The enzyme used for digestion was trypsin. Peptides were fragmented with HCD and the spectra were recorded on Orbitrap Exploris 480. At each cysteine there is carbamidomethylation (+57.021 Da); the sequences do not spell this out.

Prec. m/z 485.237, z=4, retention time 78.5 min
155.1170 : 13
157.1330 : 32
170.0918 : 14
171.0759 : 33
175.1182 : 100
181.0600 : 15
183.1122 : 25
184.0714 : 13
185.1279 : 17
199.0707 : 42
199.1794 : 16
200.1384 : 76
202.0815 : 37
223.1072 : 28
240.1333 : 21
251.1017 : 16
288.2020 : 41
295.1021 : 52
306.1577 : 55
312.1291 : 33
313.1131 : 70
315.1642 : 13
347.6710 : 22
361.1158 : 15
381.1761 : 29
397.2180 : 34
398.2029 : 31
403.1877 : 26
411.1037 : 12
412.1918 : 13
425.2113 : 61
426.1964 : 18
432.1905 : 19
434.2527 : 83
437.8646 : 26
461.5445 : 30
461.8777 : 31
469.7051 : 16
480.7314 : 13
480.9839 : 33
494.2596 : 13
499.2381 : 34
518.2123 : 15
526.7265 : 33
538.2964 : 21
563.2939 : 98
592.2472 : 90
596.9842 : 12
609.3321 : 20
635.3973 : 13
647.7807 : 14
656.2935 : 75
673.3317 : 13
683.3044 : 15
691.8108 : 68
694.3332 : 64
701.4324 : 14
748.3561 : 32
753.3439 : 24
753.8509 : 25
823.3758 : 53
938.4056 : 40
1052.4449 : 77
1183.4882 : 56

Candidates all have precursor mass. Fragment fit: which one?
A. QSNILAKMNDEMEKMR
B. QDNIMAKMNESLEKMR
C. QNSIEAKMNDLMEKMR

A, that is, QSNILAKMNDEMEKMR. How many b and y ions match? 20 for A, 4 for B and 8 for C.

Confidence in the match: secure, 99%
Ion assignments:
int LA-CO 157.1330
y1 175.1182
int SN-H2O 184.0714
int LA 185.1279
b2-NH3 199.0707
int AK 200.1384
int SN 202.0815
y2 306.1577
b3-H2O 312.1291
b3-NH3 313.1131
int SNI 315.1642
y5(2+) 347.6710
int MND 361.1158
y6-H2O(2+) 403.1877
y6(2+) 412.1918
b4-H2O 425.2113
b4-NH3 426.1964
y3 434.2527
y10(3+) 437.8646
y11(3+) 461.5445
y11(3+) isotope 461.8777
y7(2+) 469.7051
p-H2O(4+) 480.7314
y12(3+) 499.2381
y8-NH3(2+) 518.2123
y8(2+) 526.7265
b5-H2O 538.2964
y4 563.2939
y9(2+) 592.2472
b6-H2O 609.3321
y10-NH3(2+) 647.7807
y10(2+) 656.2935
y11-NH3(2+) 683.3044
y11(2+) 691.8108
y5 694.3332
y12(2+) 748.3561
y6 823.3758
y7 938.4056
y8 1052.4449
y9 1183.4882